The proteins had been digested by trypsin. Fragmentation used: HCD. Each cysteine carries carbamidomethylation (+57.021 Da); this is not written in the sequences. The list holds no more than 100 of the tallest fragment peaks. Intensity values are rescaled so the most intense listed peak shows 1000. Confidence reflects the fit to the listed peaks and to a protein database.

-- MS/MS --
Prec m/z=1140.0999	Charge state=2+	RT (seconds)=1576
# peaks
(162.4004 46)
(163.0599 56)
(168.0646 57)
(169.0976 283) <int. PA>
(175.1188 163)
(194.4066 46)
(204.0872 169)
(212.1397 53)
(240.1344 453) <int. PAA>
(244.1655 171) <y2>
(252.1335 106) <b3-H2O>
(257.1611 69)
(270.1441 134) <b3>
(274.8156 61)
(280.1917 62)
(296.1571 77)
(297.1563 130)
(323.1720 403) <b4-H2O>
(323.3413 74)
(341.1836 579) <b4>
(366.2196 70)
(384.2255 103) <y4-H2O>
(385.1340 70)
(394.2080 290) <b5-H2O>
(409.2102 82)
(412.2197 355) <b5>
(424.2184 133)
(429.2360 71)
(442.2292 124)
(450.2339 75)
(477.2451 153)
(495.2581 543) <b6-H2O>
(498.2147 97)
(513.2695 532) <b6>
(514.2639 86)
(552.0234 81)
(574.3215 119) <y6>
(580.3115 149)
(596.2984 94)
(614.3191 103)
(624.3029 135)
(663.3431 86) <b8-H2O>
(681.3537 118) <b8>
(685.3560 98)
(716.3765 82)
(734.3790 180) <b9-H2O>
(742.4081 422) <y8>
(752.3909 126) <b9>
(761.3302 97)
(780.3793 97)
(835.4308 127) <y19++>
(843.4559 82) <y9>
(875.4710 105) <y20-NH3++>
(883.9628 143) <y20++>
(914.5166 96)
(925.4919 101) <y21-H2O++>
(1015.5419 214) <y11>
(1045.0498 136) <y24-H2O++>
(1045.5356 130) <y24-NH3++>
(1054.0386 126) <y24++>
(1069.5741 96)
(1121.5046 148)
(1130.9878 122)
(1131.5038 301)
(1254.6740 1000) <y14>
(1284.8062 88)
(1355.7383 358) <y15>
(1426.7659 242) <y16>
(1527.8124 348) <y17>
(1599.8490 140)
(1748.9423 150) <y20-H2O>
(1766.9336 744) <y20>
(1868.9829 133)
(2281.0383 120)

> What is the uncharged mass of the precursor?
That works out to 2278.185 Da: (m/z − 1.00728) × 2.

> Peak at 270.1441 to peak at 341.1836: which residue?
The step is 71.0395; alanine (A) has residue mass 71.0371 and matches it.

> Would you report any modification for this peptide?
No modification to report.

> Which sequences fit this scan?
ATPAATPAATATPAATATPAATGTPK
Reliability: 99%

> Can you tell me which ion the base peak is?
The annotation at m/z 1254.6740 is y14, which stands for the last 14 residues (PAATATPAATGTPK), charge 1+.

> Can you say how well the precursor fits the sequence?
m/z (calc) = 1140.0975; error = +2.1 ppm.

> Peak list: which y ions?
y2, y6, y8, y9, y11, y14, y15, y16, y17, y19, y20 and y24.

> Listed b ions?
b3, b4, b5, b6, b8 and b9.